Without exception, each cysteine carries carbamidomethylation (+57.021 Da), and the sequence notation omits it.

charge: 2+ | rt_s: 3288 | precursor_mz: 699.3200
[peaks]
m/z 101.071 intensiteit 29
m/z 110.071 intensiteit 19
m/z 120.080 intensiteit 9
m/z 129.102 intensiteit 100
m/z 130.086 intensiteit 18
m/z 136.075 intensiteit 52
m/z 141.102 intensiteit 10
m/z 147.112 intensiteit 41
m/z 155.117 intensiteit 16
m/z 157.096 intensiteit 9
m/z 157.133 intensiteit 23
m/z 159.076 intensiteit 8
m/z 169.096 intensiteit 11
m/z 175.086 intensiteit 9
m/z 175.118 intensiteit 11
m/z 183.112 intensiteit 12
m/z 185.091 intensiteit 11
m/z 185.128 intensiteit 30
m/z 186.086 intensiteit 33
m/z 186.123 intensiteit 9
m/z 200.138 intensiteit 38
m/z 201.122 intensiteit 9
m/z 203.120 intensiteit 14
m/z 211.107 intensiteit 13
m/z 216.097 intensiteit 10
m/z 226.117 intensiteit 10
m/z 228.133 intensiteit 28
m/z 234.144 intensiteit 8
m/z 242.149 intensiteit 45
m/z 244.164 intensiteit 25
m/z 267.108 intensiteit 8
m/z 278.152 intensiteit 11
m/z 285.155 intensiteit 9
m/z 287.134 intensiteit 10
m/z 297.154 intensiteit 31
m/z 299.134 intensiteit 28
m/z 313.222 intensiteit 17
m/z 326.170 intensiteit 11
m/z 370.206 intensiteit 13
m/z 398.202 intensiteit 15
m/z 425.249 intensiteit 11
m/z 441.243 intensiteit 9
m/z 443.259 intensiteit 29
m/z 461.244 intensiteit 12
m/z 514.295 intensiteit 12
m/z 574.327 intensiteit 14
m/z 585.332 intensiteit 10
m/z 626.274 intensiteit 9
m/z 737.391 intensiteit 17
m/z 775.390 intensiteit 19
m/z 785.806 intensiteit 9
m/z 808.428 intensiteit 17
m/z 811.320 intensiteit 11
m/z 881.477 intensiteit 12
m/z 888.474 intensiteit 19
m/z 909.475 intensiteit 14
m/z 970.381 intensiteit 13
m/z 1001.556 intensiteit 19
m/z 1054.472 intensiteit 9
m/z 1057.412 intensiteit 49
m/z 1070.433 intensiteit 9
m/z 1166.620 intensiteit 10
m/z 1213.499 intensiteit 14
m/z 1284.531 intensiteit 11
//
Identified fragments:
147.112 y1
278.152 y2
970.381 y8
1057.412 y9
1213.499 y11
1284.531 y12
185.128 b2
242.149 b3
129.102 y1-H2O
130.086 y1-NH3
157.133 a2
228.133 internal AGV
Best match: IAGVSSTEEMDMK, probability 0.99
Modified residues: none; Cleavages seen: 7 of 12; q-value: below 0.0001; Organism: Sparus aurata; Observed mass: 1396.625 Da; Order taken from the database: S6-D11

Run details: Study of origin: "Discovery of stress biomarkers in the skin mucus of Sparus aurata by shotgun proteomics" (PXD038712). Species: Sparus aurata. The sample: material: skin mucus; treatment: hypoxia. The proteins were cleaved with trypsin. Which instrument? Q Exactive.